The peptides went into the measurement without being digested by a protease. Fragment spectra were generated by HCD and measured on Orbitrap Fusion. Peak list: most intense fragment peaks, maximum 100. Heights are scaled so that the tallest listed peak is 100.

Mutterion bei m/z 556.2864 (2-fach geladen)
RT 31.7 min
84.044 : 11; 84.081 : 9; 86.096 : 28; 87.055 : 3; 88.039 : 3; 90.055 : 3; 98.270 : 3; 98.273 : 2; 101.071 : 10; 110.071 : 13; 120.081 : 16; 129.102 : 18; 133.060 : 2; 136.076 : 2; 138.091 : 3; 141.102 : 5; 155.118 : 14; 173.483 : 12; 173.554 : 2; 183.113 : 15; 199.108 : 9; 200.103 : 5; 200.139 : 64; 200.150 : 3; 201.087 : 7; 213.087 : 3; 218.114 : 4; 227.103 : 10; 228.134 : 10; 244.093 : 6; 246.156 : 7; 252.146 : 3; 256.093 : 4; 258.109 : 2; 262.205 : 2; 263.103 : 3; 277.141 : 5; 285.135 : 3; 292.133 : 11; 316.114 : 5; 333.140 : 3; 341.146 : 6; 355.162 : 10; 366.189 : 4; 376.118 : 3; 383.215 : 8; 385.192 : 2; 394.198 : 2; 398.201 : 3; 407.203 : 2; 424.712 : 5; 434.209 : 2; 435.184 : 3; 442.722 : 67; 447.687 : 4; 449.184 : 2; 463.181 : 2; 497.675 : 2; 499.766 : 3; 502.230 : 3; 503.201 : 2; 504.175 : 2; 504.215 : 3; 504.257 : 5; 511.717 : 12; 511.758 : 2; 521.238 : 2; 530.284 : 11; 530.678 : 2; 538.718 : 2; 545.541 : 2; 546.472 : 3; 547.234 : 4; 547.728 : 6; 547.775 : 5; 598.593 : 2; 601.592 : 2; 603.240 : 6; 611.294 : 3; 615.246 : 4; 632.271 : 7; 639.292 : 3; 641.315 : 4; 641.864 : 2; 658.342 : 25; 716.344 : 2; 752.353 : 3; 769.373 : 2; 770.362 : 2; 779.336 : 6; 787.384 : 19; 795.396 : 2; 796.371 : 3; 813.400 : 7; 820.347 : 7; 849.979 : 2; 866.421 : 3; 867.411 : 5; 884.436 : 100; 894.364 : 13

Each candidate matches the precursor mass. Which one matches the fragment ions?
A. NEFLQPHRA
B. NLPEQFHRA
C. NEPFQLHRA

Option B: NLPEQFHRA.

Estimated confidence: 0.99
Matched peaks: y7 884.436, y7 2+ 442.722, a2 200.139, imm. L/I 86.096, y5 658.342, y6 787.384, imm. F 120.081, imm. H 110.071, imm. E-H2O 84.044, y4 530.284, b2 228.134, int. PE 227.103, imm. Q 101.071, int. PEQ 355.162, int. PE-CO 199.108, y3 383.215, y2 246.156, precursor-NH3 2+ 547.775, y7-NH3 867.411, y5-NH3 641.315, y3-NH3 366.189, b7 866.421, y1 90.055, int. PEQF 502.230, int. PEQFH 639.292, int. FH 285.135, a1 87.055, y7-NH3 2+ 434.209, b8 2+ 511.758, y6-H2O 769.373, int. EQ 258.109, y6-NH3 770.362, y6-H2O 2+ 385.192, y6 2+ 394.198